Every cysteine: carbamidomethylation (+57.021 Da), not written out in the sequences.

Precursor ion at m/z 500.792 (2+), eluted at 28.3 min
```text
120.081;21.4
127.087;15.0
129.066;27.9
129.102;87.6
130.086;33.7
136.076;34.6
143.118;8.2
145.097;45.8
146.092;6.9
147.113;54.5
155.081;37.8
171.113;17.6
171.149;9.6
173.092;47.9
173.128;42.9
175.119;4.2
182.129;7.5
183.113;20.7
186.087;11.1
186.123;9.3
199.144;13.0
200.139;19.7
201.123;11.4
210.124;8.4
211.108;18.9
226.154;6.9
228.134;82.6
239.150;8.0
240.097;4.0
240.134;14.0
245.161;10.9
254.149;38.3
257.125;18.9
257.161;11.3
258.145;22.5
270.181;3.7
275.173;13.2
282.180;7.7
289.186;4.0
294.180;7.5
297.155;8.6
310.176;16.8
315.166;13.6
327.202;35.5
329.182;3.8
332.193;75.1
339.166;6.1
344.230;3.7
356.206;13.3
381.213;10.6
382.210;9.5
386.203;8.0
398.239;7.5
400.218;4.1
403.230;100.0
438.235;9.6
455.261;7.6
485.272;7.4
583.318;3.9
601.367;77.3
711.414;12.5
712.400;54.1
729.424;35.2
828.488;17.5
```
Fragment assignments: 129.066 = AG internal | 129.102 = y1-H2O+ | 130.086 = y1-NH3+ | 143.118 = VA-CO internal | 145.097 = a2+ | 147.113 = y1+ | 155.081 = b2-H2O+ | 171.113 = VA internal | 171.149 = VV-CO internal | 173.092 = b2+ | 173.128 = TV-CO internal | 183.113 = TV-H2O internal | 186.087 = GQ internal | 199.144 = VV internal | 200.139 = VQ-CO internal | 201.123 = TV internal | 228.134 = VQ internal | 254.149 = b3-H2O+ | 257.125 = AGQ internal | 257.161 = y2-H2O+ | 258.145 = y2-NH3+ | 270.181 = VVA internal | 275.173 = y2+ | 315.166 = y3-NH3+ | 327.202 = VQV internal | 329.182 = TVQ internal | 332.193 = y3+ | 382.210 = b4-H2O+ | 386.203 = y4-NH3+ | 398.239 = QVVA internal | 400.218 = b4+ | 403.230 = y4+ | 485.272 = y5-NH3+ | 601.367 = y6+ | 712.400 = y7-NH3+ | 729.424 = y7+ | 828.488 = y8+
Best match: ATVQVVAGQK, probability 0.99
Mods: none; Calculated monoisotopic mass: 999.5713 Da; Stretches of unproven order: A1-T2

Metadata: Digestion: trypsin. Instrument used: Q Exactive.